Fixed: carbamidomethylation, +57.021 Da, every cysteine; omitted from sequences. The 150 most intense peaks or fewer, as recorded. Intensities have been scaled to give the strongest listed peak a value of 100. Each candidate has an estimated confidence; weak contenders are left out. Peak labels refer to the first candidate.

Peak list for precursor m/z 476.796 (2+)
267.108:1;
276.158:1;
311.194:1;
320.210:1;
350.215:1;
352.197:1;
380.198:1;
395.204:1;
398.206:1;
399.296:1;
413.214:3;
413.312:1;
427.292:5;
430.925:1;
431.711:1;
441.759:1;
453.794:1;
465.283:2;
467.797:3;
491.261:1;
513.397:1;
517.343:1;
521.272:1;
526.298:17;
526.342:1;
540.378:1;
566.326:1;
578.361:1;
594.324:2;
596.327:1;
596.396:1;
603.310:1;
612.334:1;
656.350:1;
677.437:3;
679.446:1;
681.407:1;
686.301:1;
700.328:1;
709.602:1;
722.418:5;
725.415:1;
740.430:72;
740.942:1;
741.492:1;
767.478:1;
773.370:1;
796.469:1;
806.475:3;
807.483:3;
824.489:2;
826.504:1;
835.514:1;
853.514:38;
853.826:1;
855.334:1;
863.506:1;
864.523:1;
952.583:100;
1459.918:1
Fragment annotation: 276.158 -> y2, 413.214 -> y3, 526.298 -> y4, 740.430 -> y5, 853.514 -> y6, 427.292 -> b3, 540.378 -> b4, 677.437 -> b5, 806.475 -> b6, 395.204 -> y3-H2O, 722.418 -> y5-H2O, 399.296 -> a3, 952.583 -> prec, 267.108 -> int(HE), 465.283 -> int(K[hydroxyisobutyryl]IH), 594.324 -> int(K[hydroxyisobutyryl]IHE)
Best hit: VLK[hydroxyisobutyryl]IHEK (highly likely, 90%)
Monoisotopic mass: 951.5753 Da | Share of listed intensity explained: 90% | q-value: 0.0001 | Protein match: Signal peptidase complex catalytic subunit SEC11A (Sec11a, Q9R0P6) | Location: 98-104 | Protein's organism: Mus musculus | Observed mass: 951.577 Da | Residues the ladder does not order: none

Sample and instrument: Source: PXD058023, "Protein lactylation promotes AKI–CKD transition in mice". In terms of species, the sample is from Mus musculus. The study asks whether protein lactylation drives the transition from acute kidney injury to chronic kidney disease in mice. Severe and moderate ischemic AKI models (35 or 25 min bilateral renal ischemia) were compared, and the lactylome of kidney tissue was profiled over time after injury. Sample details: material: kidney. Digestion was done with trypsin. Instrument used: timsTOF Pro. Fragment peaks have been charge-reduced to 1+ wherever their charge could be determined.